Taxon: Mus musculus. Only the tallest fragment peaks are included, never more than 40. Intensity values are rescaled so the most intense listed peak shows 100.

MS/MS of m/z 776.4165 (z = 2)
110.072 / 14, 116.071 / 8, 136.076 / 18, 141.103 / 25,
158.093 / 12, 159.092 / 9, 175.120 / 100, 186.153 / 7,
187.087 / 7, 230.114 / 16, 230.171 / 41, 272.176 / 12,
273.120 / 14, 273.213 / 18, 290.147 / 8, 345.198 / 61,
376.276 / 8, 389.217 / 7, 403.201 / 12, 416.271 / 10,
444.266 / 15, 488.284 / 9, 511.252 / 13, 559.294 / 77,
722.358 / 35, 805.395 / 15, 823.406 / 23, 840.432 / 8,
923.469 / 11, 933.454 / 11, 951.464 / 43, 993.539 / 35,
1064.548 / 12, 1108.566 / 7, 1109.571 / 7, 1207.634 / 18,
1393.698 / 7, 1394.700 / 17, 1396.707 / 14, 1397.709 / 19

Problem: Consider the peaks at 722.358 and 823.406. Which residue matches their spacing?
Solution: gap=101.048; residue=threonine (T); residue mass=101.048

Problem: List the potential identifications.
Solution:
#1 (+229.16)-DVN(+0.98)YTQIVVDR, very high, 99%

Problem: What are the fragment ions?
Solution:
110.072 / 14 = ?, 116.071 / 8 = ?, 136.076 / 18 = Y immonium, 141.103 / 25 = ?,
158.093 / 12 = y1-NH3, 159.092 / 9 = ?, 175.120 / 100 = y1, 186.153 / 7 = ?,
187.087 / 7 = ?, 230.114 / 16 = TQ internal, 230.171 / 41 = intact tag, 272.176 / 12 = ?,
273.120 / 14 = y2-NH3, 273.213 / 18 = ?, 290.147 / 8 = y2, 345.198 / 61 = b1,
376.276 / 8 = ?, 389.217 / 7 = y3, 403.201 / 12 = ?, 416.271 / 10 = a2,
444.266 / 15 = b2, 488.284 / 9 = y4, 511.252 / 13 = ?, 559.294 / 77 = b3,
722.358 / 35 = b4, 805.395 / 15 = b5-H2O, 823.406 / 23 = b5, 840.432 / 8 = ?,
923.469 / 11 = a6, 933.454 / 11 = b6-H2O, 951.464 / 43 = b6, 993.539 / 35 = y8,
1064.548 / 12 = b7, 1108.566 / 7 = y9, 1109.571 / 7 = y9 M+1, 1207.634 / 18 = y10,
1393.698 / 7 = ?, 1394.700 / 17 = ?, 1396.707 / 14 = ?, 1397.709 / 19 = ?

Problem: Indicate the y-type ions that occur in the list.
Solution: y1, y2, y3, y4, y8, y9 and y10.